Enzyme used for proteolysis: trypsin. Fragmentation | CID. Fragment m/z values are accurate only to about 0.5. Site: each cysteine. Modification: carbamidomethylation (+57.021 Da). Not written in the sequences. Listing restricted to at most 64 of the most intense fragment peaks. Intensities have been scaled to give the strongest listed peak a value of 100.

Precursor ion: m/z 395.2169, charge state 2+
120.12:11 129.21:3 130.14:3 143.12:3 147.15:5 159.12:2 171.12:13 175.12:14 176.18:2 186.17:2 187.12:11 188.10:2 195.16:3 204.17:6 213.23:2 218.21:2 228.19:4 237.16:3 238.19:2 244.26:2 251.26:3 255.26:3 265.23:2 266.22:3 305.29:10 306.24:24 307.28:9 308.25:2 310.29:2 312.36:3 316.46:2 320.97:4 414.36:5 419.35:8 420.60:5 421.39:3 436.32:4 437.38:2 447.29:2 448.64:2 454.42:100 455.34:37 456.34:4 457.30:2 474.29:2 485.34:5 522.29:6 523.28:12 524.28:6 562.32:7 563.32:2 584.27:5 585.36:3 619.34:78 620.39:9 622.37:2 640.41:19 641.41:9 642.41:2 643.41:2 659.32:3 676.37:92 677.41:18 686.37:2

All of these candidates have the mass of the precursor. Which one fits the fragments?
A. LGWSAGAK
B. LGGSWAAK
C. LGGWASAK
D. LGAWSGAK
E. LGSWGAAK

Option C: LGGWASAK.

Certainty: secure
Peak annotations: y1-H2O (129.21), a2 (143.12), y1 (147.15), immonium W (159.12), b2 (171.12), y2 (218.21), b3 (228.19), y3 (305.29), b4 (414.36), b5 (485.34), y5 (562.32), y5 isotope (563.32), y6 (619.34), y6 isotope (620.39), b7 (643.41), y7-NH3 (659.32), y7 (676.37), y7 isotope (677.41)